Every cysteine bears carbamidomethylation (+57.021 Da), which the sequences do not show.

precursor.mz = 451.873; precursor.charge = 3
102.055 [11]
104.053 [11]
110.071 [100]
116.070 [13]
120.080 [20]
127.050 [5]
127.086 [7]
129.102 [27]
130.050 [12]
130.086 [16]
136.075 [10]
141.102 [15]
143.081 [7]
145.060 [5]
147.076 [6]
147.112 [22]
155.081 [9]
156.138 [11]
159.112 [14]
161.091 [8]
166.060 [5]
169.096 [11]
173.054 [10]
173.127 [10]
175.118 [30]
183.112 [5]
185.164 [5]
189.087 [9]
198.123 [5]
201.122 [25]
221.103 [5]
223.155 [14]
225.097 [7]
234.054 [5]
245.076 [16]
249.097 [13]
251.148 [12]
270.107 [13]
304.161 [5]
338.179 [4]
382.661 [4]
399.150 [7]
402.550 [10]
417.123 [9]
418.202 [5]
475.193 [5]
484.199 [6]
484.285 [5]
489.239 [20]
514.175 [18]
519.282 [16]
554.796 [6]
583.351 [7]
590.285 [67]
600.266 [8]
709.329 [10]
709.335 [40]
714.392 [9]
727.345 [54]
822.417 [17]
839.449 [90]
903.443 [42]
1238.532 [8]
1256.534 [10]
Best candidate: PGDEDIHTANER - 99%
Modified residues: none
Monoisotopic mass: 1352.5957 Da
Matched intensity: 50%
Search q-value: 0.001
Source protein: argininosuccinate lyase (DASC09_036550, A0AAV5QP39)
Neutral mass: 1352.597 Da
Peak identities: y_1 = 175.118, y_2 = 304.161, y_3 = 418.202, y_4 = 489.239, y_5 = 590.285, y_6 = 727.345, y_10++ = 600.266, y_11 = 1256.534, b_2 = 155.081, b_3 = 270.107, b_4 = 399.150, b_5 = 514.175, b_7++ = 382.661, y_6-H2O = 709.335, y_7-H2O = 822.417, y_11-H2O = 1238.532, a_2 = 127.086, internal GD-CO = 145.060, internal GD = 173.054, internal IH-CO = 223.155, internal DE = 245.076, internal IH = 251.148, internal GDED = 417.123, immonium E = 102.055, immonium H = 110.071

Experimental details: The sample was sourced from Saccharomycopsis capsularis. Protein cleavage by trypsin. Recorded on Q Exactive. Multiply charged fragments may be listed at their singly charged m/z, since the data were charge-deconvoluted.